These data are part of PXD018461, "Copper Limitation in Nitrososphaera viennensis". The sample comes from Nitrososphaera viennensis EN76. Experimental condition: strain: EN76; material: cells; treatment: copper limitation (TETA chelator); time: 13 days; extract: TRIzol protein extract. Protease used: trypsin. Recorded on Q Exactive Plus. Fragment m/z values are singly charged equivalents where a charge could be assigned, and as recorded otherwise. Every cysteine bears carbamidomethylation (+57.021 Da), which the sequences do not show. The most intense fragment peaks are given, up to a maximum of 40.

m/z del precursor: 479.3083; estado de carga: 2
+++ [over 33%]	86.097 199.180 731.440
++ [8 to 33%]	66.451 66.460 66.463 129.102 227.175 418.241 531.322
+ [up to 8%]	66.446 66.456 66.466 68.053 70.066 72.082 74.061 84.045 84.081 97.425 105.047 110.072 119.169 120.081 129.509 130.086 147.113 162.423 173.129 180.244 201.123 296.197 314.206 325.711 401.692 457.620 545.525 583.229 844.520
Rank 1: IISLLVSGR
Assignment confidence: 0.98
Calculated monoisotopic mass: 956.6019 Da
Precursor error: +0.2 ppm
Share of listed intensity explained: 72%
Bonds covered: 5 of 8
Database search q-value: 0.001
Precursor neutral mass: 956.602 Da
Order not fixed by the main ion series: V6-R9
Peaks accounted for: 418.241 -> y4+, 531.322 -> y5+, 731.440 -> y7+, 844.520 -> y8+, 227.175 -> b2+, 314.206 -> b3+, 296.197 -> b3-H2O+, 199.180 -> a2+, 173.129 -> IS-CO internal, 201.123 -> IS internal, 72.082 -> immonium V, 86.097 -> immonium L/I